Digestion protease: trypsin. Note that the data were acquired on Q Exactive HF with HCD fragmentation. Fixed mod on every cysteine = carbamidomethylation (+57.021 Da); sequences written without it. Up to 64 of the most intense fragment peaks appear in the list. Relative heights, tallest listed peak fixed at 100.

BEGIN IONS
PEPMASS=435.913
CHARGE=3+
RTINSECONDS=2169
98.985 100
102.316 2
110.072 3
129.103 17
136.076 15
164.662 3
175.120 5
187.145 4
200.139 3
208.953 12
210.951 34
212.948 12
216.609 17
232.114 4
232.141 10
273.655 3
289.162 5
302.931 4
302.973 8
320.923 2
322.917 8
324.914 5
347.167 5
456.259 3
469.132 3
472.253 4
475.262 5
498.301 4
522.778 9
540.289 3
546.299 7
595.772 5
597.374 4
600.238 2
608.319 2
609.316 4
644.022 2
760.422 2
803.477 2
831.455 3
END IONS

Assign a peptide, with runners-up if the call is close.
LLRDVYAKDGR, 99%

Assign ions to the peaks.
136.08 imm(Y); 232.14 y2; 546.30 y5; 347.17 y3; 475.26 y4; 175.12 y1; 498.30 b4; 597.37 b5; 540.29 y9++; 273.66 y5++

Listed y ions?
y1, y2, y3, y4, y5 and y9.

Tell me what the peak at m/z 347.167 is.
The ion at m/z 347.167 is y3, corresponding to the last 3 residues (DGR), charge 1+.

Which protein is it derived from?
DNA-directed RNA polymerase, mitochondrial (POLRMT, O00411), residues 373 to 383.